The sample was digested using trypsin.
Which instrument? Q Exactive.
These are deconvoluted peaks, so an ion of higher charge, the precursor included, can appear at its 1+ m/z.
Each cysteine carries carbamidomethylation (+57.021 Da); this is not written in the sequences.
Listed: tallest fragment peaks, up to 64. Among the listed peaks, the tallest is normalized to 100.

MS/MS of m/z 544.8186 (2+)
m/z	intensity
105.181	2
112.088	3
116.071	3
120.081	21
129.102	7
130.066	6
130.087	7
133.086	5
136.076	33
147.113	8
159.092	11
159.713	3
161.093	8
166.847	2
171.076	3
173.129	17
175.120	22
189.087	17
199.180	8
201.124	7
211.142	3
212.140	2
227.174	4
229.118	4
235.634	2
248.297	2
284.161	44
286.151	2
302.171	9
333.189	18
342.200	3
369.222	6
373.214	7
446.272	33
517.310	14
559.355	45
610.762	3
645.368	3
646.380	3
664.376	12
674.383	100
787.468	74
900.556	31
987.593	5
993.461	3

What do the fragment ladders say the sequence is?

The 2+ precursor at m/z 544.8186 corresponds to a neutral mass of 1087.623 Da.

Starting from water plus a proton (19.018), the y series reads from the C-terminus:
y1 175.120: +156.102 = R
y3 333.189: +158.069 = a gap that may be A + S, or G + T (this step gives no order)
y4 446.272: +113.083 = L/I
y5 559.355: +113.083 = L/I
y6 674.383: +115.028 = D
y7 787.468: +113.085 = L/I
y8 900.556: +113.088 = L/I
y9 987.593: +87.037 = S
Step from the last y ion to MH+: 101.04 = T

In the b series, reading runs from the N-terminus and begins at a proton (1.007):
b2 189.087: +188.080 = a gap that may be G + M, or S + T (this step gives no order)
b3 302.171: +113.084 = L/I

Result: TSLLDLL{158.069}R, incomplete where a mass is shown. L is written for L/I.

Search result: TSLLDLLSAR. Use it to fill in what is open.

SA accounts for the 158.069 gap (calc. 158.069).
Calculated mass 1087.624 Da; observed 1087.623 Da.

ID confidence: 99%
Fragment assignments:
674.383 y6+
787.468 y7+
559.355 y5+
284.161 b3-H2O+
446.272 y4+
900.556 y8+
175.120 y1+
333.189 y3+
173.129 int(SL-CO)
189.087 b2+
302.171 b3+
199.180 int(LL-CO)
161.093 a2+
201.124 int(SL)
987.593 y9+
229.118 int(LD)
227.174 int(LL)
171.076 b2-H2O+
342.200 int(LLD)
112.088 R-NH3 immonium